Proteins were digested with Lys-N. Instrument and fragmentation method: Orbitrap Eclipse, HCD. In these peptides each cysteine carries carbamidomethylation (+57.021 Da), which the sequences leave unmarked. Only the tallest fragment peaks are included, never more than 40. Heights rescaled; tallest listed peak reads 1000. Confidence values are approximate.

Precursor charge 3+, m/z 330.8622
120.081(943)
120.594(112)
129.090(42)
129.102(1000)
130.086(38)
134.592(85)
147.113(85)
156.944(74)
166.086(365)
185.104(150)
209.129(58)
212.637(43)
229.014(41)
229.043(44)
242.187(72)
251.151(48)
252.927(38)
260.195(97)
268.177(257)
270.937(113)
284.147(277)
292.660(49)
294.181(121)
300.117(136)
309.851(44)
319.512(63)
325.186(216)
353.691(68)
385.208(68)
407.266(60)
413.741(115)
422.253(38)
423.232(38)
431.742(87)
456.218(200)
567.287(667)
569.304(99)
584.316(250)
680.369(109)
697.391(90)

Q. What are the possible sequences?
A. KRPSDIKF (99%)

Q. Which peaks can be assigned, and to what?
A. 120.081 is F immonium; 567.287 is b5-NH3; 166.086 is y1; 284.147 is b5-NH3^2+; 268.177 is b2-NH3; 584.316 is b5; 325.186 is p-NH3^3+; 456.218 is RPSD internal; 300.117 is PSD internal; 294.181 is y2; 680.369 is b6-NH3; 697.391 is b6; 431.742 is y7^2+; 134.592 is b2-NH3^2+; 242.187 is IK internal; 353.691 is y6^2+; 407.266 is y3; 292.660 is b5^2+; 423.232 is y7-NH3^2+

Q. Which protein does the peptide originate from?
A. Phenylalanine--tRNA ligase beta subunit (FARSB, Q9NSD9), residues 176 to 183.

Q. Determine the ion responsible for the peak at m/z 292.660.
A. m/z 292.660, ion b5^2+, the first 5 residues (KRPSD), charge 2+.

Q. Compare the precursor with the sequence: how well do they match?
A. The expected m/z is 330.8625, making the error -1.1 ppm.